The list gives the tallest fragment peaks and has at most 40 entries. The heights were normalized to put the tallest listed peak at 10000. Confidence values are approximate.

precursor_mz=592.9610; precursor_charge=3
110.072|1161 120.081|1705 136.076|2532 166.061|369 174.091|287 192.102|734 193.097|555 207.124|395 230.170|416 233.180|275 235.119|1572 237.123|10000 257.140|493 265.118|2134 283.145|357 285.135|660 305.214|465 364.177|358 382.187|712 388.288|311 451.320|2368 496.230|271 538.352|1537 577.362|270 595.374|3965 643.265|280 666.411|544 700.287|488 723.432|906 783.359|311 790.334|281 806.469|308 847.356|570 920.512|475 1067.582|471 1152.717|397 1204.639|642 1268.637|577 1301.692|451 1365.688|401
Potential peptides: {"TYFPHFNM(+15.99)GAGSK(+304.21)": "medium", "TYFPH(+15.99)FNMGAGSK(+304.21)": "very low", "TYFP(+15.99)HFNMGAGSK(+304.21)": "very low"}
The fragments leave the site open.
Taxon: Python bivittatus; Observed mass: 1775.861 Da
Fragment annotation (best match): 110.07 (immonium H); 120.08 (immonium F); 136.08 (immonium Y); 207.12 (int PH-CO); 235.12 (int PH); 237.12 (a2); 257.14 (int HF-CO); 265.12 (b2); 285.14 (int HF); 305.21 (cleaved tag); 382.19 (int FPH); 451.32 (y1); 496.23 (int PHFN); 538.35 (y2); 577.36 (y3-H2O); 595.37 (y3); 643.27 (int PHFNM(+15.99)); 666.41 (y4); 700.29 (int PHFNM(+15.99)G); 723.43 (y5); 806.47 (y6-CH4SO); 920.51 (y7-CH4SO); 1067.58 (y8-CH4SO); 1204.64 (y9-CH4SO); 1268.64 (y9); 1301.69 (y10-CH4SO); 1365.69 (y10)

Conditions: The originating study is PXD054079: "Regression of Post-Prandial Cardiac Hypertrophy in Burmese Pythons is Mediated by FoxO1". This one is from Python bivittatus. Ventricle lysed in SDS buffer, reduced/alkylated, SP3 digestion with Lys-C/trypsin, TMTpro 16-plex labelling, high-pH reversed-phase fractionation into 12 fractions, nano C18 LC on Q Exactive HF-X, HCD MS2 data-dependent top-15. Conditions of this sample: material: heart ventricle tissue; mixed: pooled feeding timepoints (TMT multiplex). Digest: trypsin. The measurements were made on Q Exactive HF-X. Fragments with a clear isotope pattern were recalculated as singly charged ions.